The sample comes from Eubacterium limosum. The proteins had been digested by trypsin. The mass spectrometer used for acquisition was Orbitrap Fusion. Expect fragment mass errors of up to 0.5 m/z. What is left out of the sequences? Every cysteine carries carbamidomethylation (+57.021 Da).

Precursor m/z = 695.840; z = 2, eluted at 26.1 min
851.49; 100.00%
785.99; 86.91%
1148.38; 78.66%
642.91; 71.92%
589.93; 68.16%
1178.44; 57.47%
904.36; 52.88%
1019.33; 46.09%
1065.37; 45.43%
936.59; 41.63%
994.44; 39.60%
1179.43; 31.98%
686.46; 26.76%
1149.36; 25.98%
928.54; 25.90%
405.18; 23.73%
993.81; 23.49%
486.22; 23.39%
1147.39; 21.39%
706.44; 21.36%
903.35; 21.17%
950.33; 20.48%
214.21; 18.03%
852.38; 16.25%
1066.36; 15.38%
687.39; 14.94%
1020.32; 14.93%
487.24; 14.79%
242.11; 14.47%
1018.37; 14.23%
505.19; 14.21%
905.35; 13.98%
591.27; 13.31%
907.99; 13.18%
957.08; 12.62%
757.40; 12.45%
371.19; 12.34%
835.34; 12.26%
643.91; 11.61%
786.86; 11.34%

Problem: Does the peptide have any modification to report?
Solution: None.

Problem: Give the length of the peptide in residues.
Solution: Its length is 12 residues.

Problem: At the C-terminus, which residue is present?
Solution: R, arginine.

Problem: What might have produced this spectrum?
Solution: LVIDDEDSVTER (prob. 99%)

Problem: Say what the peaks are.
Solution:
405.18,y3
486.22,y4-H2O
589.93,y10 2+
591.27,y5
835.34,y7
950.33,y8
1065.37,y9
1066.36,y9 isotope
1178.44,y10
1179.43,y10 isotope